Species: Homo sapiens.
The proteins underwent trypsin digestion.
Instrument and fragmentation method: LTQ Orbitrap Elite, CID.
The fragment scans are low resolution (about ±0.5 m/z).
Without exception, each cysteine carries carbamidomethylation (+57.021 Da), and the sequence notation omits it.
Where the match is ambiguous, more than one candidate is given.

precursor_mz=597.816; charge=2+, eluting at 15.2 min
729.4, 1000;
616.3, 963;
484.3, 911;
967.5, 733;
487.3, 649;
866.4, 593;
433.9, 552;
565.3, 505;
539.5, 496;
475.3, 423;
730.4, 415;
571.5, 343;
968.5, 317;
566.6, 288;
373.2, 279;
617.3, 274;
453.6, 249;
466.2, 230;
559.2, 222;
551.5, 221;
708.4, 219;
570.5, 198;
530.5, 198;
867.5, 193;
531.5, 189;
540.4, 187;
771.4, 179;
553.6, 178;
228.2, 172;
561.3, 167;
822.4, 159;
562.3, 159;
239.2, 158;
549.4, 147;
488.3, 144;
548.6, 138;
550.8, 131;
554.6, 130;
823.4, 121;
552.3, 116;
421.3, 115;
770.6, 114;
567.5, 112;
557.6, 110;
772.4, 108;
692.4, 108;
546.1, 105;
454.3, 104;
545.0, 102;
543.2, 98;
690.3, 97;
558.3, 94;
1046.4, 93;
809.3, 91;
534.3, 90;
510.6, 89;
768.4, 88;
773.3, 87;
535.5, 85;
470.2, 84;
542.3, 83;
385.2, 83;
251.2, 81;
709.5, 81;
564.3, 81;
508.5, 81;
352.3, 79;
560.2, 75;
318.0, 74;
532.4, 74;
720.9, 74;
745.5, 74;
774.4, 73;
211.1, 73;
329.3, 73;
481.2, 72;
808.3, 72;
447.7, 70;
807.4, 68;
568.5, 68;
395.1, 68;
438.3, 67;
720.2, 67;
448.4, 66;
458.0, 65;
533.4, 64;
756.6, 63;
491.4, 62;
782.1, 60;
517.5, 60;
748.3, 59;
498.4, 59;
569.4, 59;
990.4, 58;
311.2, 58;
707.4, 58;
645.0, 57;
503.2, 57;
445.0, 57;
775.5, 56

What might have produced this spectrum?
VQTHLENPTR, probability 99%

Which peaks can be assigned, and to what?
211.1 b2-17; 228.2 b2; 311.2 b3-18; 329.3 b3; 373.2 y3; 433.9 y7^2; 438.3 a4; 466.2 b4; 470.2 y4-17; 484.3 y8^2; 487.3 y4; 488.3 y4 13C; 561.3 b5-18; 616.3 y5; 617.3 y5 13C; 690.3 b6-18; 708.4 b6; 709.5 b6 13C; 729.4 y6; 730.4 y6 13C; 822.4 b7; 866.4 y7; 867.5 y7 13C; 967.5 y8; 968.5 y8 13C

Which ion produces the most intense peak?
m/z 729.4 is due to y6, that is, the last 6 residues (LENPTR), charge 1+.